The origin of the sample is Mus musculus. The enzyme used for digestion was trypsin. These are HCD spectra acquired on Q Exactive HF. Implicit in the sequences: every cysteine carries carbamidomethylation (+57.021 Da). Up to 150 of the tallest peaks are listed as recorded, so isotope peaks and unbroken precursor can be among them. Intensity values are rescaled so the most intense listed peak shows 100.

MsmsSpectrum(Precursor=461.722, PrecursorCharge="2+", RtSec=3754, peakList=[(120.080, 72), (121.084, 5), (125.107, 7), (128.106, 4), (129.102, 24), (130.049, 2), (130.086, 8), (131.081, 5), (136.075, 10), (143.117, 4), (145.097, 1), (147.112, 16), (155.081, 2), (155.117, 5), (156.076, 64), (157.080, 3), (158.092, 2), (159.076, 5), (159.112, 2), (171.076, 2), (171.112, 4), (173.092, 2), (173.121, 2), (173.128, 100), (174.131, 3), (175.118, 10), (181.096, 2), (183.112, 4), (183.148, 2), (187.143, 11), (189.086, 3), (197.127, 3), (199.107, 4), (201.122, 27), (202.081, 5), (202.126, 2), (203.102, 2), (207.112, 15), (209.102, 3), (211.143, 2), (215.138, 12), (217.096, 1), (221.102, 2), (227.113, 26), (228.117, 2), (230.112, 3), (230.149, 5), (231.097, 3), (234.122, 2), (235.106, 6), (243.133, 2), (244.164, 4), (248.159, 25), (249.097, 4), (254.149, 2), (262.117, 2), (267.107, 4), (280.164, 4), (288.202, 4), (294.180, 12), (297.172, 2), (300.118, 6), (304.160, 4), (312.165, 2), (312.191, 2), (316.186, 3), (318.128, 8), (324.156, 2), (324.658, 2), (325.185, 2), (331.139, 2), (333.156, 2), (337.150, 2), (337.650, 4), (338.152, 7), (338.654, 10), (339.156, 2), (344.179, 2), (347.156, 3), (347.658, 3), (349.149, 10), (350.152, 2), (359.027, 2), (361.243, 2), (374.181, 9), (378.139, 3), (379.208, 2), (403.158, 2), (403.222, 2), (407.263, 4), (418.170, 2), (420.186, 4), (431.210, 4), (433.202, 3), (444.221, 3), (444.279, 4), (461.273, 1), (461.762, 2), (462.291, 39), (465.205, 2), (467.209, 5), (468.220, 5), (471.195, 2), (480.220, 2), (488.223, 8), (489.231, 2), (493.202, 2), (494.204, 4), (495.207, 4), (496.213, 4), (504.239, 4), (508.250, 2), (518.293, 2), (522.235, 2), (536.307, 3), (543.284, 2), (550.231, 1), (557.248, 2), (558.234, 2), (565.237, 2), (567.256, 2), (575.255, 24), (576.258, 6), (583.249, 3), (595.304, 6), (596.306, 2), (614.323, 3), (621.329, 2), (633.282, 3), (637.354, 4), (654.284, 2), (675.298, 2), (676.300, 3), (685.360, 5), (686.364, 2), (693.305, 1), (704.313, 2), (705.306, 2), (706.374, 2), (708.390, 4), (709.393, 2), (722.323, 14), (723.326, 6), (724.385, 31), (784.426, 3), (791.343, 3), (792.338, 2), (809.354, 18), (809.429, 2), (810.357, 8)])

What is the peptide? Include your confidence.
  LSFSNFAH	99%

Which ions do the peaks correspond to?
156.076 y_1 +H; 227.113 y_2 +A; 374.181 y_3 +F; 488.223 y_4 +N; 575.255 y_5 +S; 722.323 y_6 +F; 809.354 y_7 +S; 201.122 b_2 +LS; 209.102 y_2-H2O; 471.195 y_4-NH3; 557.248 y_5-H2O; 558.234 y_5-NH3; 704.313 y_6-H2O; 791.343 y_7-H2O; 183.112 b_2-H2O; 173.128 a_2; 202.081 internal-SN; 207.112 internal-SF-CO; 217.096 internal-SF-H2O; 234.122 internal-NF-CO; 235.106 internal-SF; 262.117 internal-NF; 331.139 internal-FSN-H2O; 333.156 internal-NFA; 349.149 internal-FSN; 420.186 internal-SNFA; 120.080 imm F; 121.084 imm F isotope; 157.080 y_1 isotope; 174.131 a_2 isotope; 202.126 b_2 isotope; 228.117 y_2 isotope; 350.152 internal-FSN isotope; 489.231 y_4 isotope; 576.258 y_5 isotope; 723.326 y_6 isotope; 810.357 y_7 isotope

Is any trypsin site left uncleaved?
Missed sites: 0.

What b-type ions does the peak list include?
b2.